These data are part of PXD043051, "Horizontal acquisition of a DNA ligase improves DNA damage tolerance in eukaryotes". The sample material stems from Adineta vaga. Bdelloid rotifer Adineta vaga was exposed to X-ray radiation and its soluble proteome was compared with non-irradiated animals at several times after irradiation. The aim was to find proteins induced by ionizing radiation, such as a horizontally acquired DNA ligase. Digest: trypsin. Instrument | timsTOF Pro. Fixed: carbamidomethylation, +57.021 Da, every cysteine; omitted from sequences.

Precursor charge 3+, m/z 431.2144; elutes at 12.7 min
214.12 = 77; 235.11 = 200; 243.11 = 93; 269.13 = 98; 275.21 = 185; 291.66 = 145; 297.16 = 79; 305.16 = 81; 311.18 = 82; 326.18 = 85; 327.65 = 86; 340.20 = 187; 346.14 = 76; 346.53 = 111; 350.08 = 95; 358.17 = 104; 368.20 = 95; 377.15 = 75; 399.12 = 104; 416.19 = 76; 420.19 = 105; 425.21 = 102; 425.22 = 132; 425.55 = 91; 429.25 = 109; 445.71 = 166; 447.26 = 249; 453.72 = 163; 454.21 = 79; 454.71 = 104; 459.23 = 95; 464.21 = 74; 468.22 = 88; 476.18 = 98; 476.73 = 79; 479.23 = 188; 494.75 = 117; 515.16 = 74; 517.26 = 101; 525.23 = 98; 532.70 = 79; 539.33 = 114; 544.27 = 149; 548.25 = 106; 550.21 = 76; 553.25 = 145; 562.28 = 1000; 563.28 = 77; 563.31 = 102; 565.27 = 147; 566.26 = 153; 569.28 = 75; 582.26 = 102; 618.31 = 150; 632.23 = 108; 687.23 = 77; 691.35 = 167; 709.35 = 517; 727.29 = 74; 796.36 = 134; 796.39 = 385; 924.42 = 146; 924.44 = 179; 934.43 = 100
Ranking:
- GPNVQSFDGDKK - 0.99
Modifications: none; Calculated monoisotopic mass: 1290.6204 Da; Precursor mass error: +0.7 ppm; Matched intensity: 50%; Backbone bonds with an ion: 8 of 11; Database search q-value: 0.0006; Stretches of unproven order: G1-P2, G9-D10
Marked peaks: y(5) at 562.28 | y(6) at 709.35 | y(7) at 796.39 | y(4) at 447.26 | int(SF) at 235.11 | b(5)-17 at 479.23 | a(4) at 340.20 | y(2) at 275.21 | y(8) at 924.44 | y(6)-18 at 691.35 | y(8)-18(2+) at 453.72 | b(6)-17 at 566.26 | y(5)-18 at 544.27 | b(6)-18 at 565.27 | y(4)-18 at 429.25 | precursor-18(3+) at 425.21 | b(3) at 269.13 | b(4) at 368.20 | y(8)-17(2+) at 454.21 | y(10)(2+) at 569.28